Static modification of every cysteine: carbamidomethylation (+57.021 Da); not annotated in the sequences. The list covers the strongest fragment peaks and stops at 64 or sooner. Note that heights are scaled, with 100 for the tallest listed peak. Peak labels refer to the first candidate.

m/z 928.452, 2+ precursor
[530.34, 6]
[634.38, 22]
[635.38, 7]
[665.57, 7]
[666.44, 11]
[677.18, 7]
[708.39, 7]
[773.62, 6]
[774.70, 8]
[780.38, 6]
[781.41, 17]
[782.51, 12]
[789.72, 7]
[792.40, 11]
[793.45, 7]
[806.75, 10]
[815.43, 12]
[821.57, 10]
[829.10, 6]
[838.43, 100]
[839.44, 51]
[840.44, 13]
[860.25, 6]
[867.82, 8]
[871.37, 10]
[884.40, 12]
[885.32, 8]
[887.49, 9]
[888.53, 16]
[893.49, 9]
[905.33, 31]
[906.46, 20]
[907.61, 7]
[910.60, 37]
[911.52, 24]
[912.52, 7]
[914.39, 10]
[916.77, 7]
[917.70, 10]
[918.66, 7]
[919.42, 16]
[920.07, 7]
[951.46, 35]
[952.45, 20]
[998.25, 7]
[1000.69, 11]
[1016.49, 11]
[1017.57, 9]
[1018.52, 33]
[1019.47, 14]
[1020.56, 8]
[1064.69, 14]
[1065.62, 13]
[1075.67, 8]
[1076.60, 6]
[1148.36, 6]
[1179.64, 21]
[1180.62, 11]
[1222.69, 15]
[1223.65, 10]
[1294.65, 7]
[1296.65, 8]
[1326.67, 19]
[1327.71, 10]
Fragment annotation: 530.34 is b5 | 634.38 is y5 | 635.38 is y5 M+1 | 781.41 is y6 | 792.40 is b7 | 793.45 is b7 M+1 | 821.57 is y14 2+ | 838.43 is y7 | 839.44 is y7 M+1 | 887.49 is b8-H2O | 905.33 is b8 | 906.46 is b8 M+1 | 919.42 is precursor-H2O 2+ | 951.46 is y8 | 952.45 is y8 M+1 | 1018.52 is b9 | 1019.47 is b9 M+1 | 1064.69 is y9 | 1075.67 is b10 | 1076.60 is b10 M+1 | 1179.64 is y10 | 1180.62 is y10 M+1 | 1222.69 is b11 | 1223.65 is b11 M+1 | 1326.67 is y11 | 1327.71 is y11 M+1
ID: ITDEAFDILGFTQEEK
Conf.: 0.99
Other possibilities: none
Modified residues: none
Explained intensity: 58%
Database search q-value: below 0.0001
Precursor neutral mass: 1854.889 Da

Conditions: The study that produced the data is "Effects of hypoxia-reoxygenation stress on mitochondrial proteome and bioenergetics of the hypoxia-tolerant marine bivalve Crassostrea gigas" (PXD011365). The sample derives from Magallana gigas. The sample: material: gill mitochondria; extract: phosphoprotein-enriched mitochondrial proteins. Cleaved with trypsin. Method used for fragmentation: CID. Low-resolution MS/MS; allow 0.5 m/z on fragment masses.